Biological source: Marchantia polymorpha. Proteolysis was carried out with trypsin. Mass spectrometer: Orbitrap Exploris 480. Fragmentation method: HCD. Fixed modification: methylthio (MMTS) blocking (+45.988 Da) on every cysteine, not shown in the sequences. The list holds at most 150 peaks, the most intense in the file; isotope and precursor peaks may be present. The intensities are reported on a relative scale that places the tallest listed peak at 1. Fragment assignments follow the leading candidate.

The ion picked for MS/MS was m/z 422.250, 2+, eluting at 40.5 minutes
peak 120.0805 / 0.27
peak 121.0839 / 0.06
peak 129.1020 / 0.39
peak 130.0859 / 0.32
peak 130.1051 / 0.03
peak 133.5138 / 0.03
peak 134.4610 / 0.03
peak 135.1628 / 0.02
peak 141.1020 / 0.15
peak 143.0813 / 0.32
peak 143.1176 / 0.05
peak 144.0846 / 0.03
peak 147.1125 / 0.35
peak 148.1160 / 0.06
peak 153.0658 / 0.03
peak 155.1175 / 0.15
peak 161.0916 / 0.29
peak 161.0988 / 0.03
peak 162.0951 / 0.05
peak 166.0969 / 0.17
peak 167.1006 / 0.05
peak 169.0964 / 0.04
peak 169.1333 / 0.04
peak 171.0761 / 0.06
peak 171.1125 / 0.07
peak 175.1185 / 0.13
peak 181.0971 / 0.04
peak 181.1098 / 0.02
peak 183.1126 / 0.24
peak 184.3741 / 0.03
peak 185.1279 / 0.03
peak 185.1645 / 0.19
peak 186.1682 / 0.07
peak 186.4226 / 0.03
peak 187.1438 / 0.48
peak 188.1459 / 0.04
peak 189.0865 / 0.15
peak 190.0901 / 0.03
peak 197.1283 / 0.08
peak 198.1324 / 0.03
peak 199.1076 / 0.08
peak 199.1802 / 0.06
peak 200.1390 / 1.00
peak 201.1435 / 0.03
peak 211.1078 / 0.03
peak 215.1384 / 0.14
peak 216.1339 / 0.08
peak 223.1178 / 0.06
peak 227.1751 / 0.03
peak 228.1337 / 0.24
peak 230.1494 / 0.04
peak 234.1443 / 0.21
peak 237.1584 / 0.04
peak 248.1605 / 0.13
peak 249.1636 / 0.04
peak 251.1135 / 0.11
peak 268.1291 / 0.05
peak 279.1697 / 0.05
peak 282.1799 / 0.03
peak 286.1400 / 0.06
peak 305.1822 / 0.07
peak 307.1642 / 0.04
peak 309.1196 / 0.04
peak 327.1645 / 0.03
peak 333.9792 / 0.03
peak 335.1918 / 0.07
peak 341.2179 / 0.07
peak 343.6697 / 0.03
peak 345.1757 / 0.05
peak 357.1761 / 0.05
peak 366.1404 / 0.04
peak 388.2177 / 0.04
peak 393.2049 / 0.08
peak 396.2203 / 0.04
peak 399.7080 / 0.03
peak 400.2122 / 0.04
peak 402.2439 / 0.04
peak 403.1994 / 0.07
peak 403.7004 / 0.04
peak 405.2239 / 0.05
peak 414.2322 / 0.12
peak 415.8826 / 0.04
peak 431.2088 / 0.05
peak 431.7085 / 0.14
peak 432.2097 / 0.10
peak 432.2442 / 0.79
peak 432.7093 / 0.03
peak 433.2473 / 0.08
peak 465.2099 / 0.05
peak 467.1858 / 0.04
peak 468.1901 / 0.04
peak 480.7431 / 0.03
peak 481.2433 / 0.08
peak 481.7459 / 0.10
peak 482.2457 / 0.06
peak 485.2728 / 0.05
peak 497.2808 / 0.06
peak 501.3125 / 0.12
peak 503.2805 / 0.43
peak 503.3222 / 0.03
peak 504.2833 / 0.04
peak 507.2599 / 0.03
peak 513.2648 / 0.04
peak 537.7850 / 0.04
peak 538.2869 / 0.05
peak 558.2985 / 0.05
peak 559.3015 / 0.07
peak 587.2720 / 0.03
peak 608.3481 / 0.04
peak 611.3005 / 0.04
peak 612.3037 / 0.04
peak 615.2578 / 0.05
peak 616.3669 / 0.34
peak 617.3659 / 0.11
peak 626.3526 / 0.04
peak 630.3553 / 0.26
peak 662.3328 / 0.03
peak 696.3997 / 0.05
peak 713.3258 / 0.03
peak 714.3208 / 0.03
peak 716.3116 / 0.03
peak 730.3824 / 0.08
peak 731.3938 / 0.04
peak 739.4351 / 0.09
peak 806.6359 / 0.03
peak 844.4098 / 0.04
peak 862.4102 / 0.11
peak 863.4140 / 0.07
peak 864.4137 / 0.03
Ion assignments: [(147.1125, "y1 +K"), (234.1443, "y2 +S"), (335.1918, "y3 +T"), (432.2442, "y4 +P"), (503.2805, "y5 +A"), (616.3669, "y6 +L"), (228.1337, "b2 +NL"), (341.2179, "b3 +L"), (129.1020, "y1-H2O"), (130.0859, "y1-NH3"), (216.1339, "y2-H2O"), (414.2322, "y4-H2O"), (485.2728, "y5-H2O"), (211.1078, "b2-NH3"), (200.1390, "a2"), (268.1291, "internal-PTS-H2O"), (282.1799, "internal-LAP"), (286.1400, "internal-PTS"), (357.1761, "internal-APTS"), (130.1051, "y1-H2O iso1"), (148.1160, "y1 iso1"), (201.1435, "a2 iso1"), (433.2473, "y4 iso1"), (504.2833, "y5 iso1"), (617.3659, "y6 iso1")]
Putative IDs:
1. NLLAPTSK [99%]
PTMs: none
Calculated monoisotopic mass: 842.4862 Da
Matched intensity: 40%
Bonds covered: 6 of 7
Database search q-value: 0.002
From protein: 4-coumarate--CoA ligase (Mp_1g05060, A0AAF6ALN0)
Location: 540-547
Order not fixed by the main ion series: N1-L2